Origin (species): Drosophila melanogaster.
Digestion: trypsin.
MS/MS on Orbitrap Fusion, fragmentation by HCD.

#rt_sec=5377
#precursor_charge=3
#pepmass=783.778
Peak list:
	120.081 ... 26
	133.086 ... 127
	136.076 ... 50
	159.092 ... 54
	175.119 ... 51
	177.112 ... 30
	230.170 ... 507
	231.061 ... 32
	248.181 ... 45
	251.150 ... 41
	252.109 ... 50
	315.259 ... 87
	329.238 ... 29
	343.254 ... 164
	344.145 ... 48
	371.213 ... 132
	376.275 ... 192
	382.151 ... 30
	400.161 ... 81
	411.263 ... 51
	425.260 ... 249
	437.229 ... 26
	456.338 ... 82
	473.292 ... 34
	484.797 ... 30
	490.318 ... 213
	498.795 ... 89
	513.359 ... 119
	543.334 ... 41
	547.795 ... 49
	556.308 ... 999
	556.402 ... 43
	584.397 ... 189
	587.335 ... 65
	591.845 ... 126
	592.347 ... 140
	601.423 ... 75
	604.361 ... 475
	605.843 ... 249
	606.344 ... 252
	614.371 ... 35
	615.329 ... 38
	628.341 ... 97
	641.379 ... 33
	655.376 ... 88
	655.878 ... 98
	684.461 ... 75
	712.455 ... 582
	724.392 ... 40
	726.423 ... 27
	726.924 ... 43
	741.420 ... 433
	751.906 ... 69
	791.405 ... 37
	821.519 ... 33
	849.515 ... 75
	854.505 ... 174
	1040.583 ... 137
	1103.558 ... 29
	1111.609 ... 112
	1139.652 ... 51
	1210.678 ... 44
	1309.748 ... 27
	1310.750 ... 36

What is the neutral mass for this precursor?
Using (m/z − 1.00728) × 3, the mass is 2348.312 Da.

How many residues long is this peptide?
The peptide is 16 residues long.

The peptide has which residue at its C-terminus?
K = lysine.

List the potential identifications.
- [TMT6plex]-IIGAQHFDVVWLHNNK[TMT6plex] (0.99)

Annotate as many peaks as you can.
Imm-F: 120.081
Imm-W: 159.092
whole tag: 230.170
internal LH: 251.150
internal HN: 252.109
a1: 315.259
b1: 343.254
y4²⁺: 371.213
y1: 376.275
internal HFD: 400.161
b6²⁺: 425.260
internal WLH: 437.229
b2: 456.338
y2-NH3: 473.292
y2: 490.318
b7²⁺: 498.795
b3: 513.359
b8-NH3²⁺: 547.795
b8²⁺: 556.308
a4: 556.402
b4: 584.397
y3-NH3: 587.335
y3: 604.361
b9²⁺: 605.843
b9²⁺ 13C: 606.344
b10²⁺: 655.376
b10²⁺ 13C: 655.878
a5: 684.461
b5: 712.455
y4-NH3: 724.392
y4: 741.420
a6: 821.519
b6: 849.515
y5: 854.505
y6: 1040.583
b8: 1111.609
y7: 1139.652
b9: 1210.678
b10: 1309.748
b10 13C: 1310.750